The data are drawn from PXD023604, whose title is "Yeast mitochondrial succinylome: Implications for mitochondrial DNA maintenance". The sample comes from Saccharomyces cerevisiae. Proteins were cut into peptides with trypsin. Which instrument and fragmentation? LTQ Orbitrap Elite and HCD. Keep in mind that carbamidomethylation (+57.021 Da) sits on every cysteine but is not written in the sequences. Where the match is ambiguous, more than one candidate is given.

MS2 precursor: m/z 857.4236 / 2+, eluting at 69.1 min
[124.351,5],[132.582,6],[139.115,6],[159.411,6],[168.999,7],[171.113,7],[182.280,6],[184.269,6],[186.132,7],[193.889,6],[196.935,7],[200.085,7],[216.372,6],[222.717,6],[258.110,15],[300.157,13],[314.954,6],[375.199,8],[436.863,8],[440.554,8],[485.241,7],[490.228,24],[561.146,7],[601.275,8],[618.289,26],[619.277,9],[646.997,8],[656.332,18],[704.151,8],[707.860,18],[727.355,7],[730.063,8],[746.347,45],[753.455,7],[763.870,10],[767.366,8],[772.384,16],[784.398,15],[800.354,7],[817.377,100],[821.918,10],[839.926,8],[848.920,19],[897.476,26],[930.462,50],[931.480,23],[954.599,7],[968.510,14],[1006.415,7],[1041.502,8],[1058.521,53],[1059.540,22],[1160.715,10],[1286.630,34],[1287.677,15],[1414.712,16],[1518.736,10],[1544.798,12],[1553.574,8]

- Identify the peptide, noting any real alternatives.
  AVEQK(succ)QIAQQDAER (very high)

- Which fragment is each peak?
  171.113 is b2+, 258.110 is internal EQ, 300.157 is b3+, 375.199 is y3+, 485.241 is internal QK(succ)Q, 490.228 is y4+, 618.289 is y5+, 656.332 is b5+, 707.860 is y11++, 746.347 is y6+, 763.870 is y12-NH3++, 767.366 is b6-NH3+, 772.384 is y12++, 784.398 is b6+, 800.354 is y7-NH3+, 817.377 is y7+, 821.918 is y13++, 848.920 is parent-NH3++, 897.476 is b7+, 930.462 is y8+, 968.510 is b8+, 1041.502 is y9-NH3+, 1058.521 is y9+, 1286.630 is y10+, 1414.712 is y11+